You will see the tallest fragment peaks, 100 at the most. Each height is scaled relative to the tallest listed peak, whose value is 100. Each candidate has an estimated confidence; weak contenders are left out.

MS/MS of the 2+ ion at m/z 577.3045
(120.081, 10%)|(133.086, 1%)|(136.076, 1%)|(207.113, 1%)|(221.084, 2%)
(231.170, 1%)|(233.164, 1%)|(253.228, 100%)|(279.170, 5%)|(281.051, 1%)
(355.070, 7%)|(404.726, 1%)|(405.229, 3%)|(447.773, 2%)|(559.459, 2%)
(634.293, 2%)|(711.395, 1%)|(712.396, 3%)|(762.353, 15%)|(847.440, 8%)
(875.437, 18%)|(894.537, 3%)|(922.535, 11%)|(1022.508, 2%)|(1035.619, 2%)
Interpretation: NRESFQIFL
Chance of being right: 0.99
Precursor mass error: +1.5 ppm | Explained intensity: 29% | Backbone bonds with an ion: 4 of 8 | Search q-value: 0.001 | From protein: Pre-mRNA-processing factor 40 homolog A (PRPF40A, O75400) | Position in protein: 610-618 | Species: Homo sapiens | Order not fixed by the main ion series: N1-F5
Labelled peaks: 875.44 -> b7, 762.35 -> b6, 120.08 -> Imm-F, 847.44 -> a7, 279.17 -> y2, 1022.51 -> b8, 634.29 -> b5

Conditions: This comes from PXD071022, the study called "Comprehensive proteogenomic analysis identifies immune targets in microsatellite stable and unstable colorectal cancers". The sample was obtained from Homo sapiens. Sample details: material: primary tumor tissue (colon); clinical group: colorectal adenocarcinoma; extract: HLA class I peptides (W6/32 immunoprecipitation). Protease digestion: not performed. What were the spectra measured on? Orbitrap Ascend.